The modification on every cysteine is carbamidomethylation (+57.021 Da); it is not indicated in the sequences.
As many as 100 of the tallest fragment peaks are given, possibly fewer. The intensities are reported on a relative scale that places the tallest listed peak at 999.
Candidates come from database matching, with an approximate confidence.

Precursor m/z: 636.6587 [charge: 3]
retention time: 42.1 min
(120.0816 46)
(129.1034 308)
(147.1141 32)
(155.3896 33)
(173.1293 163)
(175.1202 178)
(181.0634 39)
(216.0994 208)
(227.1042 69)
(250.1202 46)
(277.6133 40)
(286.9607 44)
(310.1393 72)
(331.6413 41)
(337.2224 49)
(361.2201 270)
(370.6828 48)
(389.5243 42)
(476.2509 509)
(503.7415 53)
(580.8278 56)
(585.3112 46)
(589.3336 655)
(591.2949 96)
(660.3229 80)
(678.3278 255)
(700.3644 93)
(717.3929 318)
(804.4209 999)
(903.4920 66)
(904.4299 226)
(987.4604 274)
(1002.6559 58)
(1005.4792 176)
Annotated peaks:
175.1202  y1 +R
361.2201  y3 +SV
476.2509  y4 +D
589.3336  y5 +L
717.3929  y6 +Q
804.4209  y7 +S
903.4920  y8 +V
591.2949  b4
678.3278  b5 +S
904.4299  b7 +PE
1005.4792  b8 +T
660.3229  b11++ +VSQ
700.3644  y6-NH3
987.4604  b8-H2O
216.0994  int. SQ
227.1042  int. PE
120.0816  F immonium
First choice: KFWESPETVSQLDSVR [99%]
Modified residues: none | Molecular formula: C85H130N22O28 | Precursor error: +6.2 ppm | Backbone bonds with an ion: 10 of 15 | Observed mass: 1906.954 Da | Residues whose order the peaks leave open: K1-E4, P6-E7, S14-V15

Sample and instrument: The specimen is from Homo sapiens. Peptides were fragmented with HCD.